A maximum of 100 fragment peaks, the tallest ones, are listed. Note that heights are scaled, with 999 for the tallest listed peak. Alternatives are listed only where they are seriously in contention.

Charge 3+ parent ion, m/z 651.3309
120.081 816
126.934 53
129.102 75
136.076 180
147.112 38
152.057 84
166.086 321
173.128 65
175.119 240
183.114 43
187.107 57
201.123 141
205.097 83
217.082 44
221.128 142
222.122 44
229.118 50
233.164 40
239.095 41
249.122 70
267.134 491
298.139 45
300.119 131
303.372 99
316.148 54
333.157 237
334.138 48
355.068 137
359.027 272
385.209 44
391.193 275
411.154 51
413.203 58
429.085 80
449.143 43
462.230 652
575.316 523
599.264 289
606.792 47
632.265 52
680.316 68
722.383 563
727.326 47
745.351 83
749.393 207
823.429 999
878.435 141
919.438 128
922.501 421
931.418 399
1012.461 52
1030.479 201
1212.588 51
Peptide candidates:
1. FGQPSDIADVVTFLASER [99%]
Mods: none
Formula: C87H134N22O29
Calculated monoisotopic mass: 1950.9687 Da
Precursor mass error: +1.1 ppm
Share of listed intensity explained: 71%
Bonds covered: 12 of 17
Fragment matches: imm. F 120.08; int VT-CO 173.13; y1 175.12; int VT-H2O 183.11; int VT 201.12; b2 205.10; int SE 217.08; int TF-CO 221.13; int DI 229.12; int TF 249.12; int SDI-H2O 298.14; int PSD 300.12; int SDI 316.15; b3 333.16; int ADVV 385.21; y3 391.19; int PSDI 413.20; y4 462.23; y5 575.32; int PSDIAD 599.26; b6 632.27; y6 722.38; b7 745.35; y7 823.43; y8 922.50; b9 931.42; b10-H2O 1012.46; b10 1030.48; b12-H2O 1212.59

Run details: Proteins were cut into peptides with trypsin. Fragmentation = HCD.